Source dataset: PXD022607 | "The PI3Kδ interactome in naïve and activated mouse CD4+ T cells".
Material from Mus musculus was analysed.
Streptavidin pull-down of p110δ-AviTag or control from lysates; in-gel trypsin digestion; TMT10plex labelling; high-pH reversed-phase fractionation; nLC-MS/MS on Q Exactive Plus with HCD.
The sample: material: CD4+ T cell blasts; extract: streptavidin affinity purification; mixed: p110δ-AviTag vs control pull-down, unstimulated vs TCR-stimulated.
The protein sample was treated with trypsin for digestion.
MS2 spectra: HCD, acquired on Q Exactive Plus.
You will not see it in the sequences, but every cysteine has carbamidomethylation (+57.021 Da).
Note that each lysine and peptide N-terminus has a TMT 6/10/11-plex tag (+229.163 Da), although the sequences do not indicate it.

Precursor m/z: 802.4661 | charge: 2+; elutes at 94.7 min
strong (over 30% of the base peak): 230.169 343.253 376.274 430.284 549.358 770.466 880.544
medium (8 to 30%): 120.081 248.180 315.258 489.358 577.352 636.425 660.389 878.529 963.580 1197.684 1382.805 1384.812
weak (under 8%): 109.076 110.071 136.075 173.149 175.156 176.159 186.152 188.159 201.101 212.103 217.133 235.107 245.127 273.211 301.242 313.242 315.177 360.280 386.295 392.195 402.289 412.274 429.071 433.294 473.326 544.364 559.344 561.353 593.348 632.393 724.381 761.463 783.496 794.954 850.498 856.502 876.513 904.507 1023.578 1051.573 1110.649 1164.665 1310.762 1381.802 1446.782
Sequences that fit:
* LSFM[Oxidation]PFFLK, 0.99
Share of listed intensity explained: 79% | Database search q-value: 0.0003 | Source protein: Lipoamide acyltransferase component of branched-chain alpha-keto acid dehydrogenase complex, mitochondrial (Dbt, P53395) | Species: Mus musculus | Neutral mass: 1602.918 Da | Stretches of unproven order: none
Fragment ions: 120.081 (immonium F), 217.133 (internal-PF-CO), 230.169 (intact tag), 235.107 (internal-SF), 245.127 (internal-PF), 315.258 (a1), 343.253 (b1), 376.274 (y1), 392.195 (internal-PFF), 402.289 (a2), 412.274 (b2-H2O), 430.284 (b2), 489.358 (y2), 549.358 (a3), 559.344 (b3-H2O), 577.352 (b3), 636.425 (y3), 660.389 (b4-CH4SO), 724.381 (b4), 770.466 (precursor-CH4SO²⁺), 783.496 (y4), 880.544 (y5), 904.507 (b6-CH4SO), 963.580 (y6-CH4SO), 1051.573 (b7-CH4SO), 1110.649 (y7-CH4SO), 1164.665 (b8-CH4SO), 1197.684 (y8-CH4SO)